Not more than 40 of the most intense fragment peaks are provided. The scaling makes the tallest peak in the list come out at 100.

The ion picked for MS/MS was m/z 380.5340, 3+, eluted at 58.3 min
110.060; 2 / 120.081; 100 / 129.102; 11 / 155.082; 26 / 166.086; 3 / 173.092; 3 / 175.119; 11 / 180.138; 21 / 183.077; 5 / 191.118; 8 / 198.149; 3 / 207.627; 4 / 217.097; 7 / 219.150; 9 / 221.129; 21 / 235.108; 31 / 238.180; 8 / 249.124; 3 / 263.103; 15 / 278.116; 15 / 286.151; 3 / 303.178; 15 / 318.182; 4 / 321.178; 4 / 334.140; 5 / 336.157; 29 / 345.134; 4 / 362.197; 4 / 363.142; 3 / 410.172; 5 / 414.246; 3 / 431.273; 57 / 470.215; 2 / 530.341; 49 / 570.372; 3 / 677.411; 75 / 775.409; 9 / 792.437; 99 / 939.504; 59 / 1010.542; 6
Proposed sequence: EAFDFVKQR (0.99)
Molecular formula: C52H78N14O15; Mass error: +2.7 ppm; Matched intensity: 74%; Bond coverage: 8 of 8; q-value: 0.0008; Protein: Dual specificity protein phosphatase 2 (DUSP2, Q05923); Species: Homo sapiens
Peak labels: y1 = 175.12; y2 = 303.18; y3 = 431.27; y4 = 530.34; y5 = 677.41; y6 = 792.44; y7 = 939.50; y8 = 1010.54; y2-NH3 = 286.15; y3-NH3 = 414.25; y3-NH3²⁺ = 207.63; y6-NH3 = 775.41; b2-H2O = 183.08; a2 = 173.09; FD-CO internal = 235.11; FD internal = 263.10; AFD internal = 334.14; FDF internal = 410.17; immonium F = 120.08

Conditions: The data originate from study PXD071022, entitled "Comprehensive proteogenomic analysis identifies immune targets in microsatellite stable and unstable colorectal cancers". The sample material stems from Homo sapiens. Recorded for this sample: material: primary tumor tissue (colon); clinical group: colorectal adenocarcinoma; extract: HLA class I peptides (W6/32 immunoprecipitation). No protease was added before measurement. Note that the instrument was Orbitrap Ascend.